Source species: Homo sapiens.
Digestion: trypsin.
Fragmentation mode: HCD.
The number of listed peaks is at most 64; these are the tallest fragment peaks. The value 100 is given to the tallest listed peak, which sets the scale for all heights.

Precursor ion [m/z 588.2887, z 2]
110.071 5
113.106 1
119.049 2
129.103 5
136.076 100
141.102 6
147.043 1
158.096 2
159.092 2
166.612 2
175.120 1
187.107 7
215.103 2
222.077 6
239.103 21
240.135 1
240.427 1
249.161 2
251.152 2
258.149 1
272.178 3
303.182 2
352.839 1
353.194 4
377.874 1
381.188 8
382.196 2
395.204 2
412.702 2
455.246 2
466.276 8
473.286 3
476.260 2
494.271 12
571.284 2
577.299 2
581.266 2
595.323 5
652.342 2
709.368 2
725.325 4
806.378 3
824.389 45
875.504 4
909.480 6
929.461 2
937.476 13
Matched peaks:
- y2 +YG, 239.10
- y6, 581.27
- b4, 381.19
- b5 +I, 494.27
- b6 +T, 595.32
- b7 +G, 652.34
- b8 +G, 709.37
- b9 +D, 824.39
- b9++, 412.70
- b10 +I, 937.48
- b5-H2O, 476.26
- b6-H2O, 577.30
- b9-H2O, 806.38
- a2, 129.10
- a4, 353.19
- a5, 466.28
- a10, 909.48
- internal HI, 251.15
- internal GSHI, 395.20
- immonium H, 110.07
- immonium Y, 136.08
Peptide candidates:
1. VGSHITGGDIYG [99%]
Chemical formula: C51H78N14O18
Calculated monoisotopic mass: 1174.5619 Da
Precursor error: +0.8 ppm
Intensity explained: 79%
Taxon: Homo sapiens
Precursor neutral mass: 1174.563 Da
Peptide ends: one end was not made by the enzyme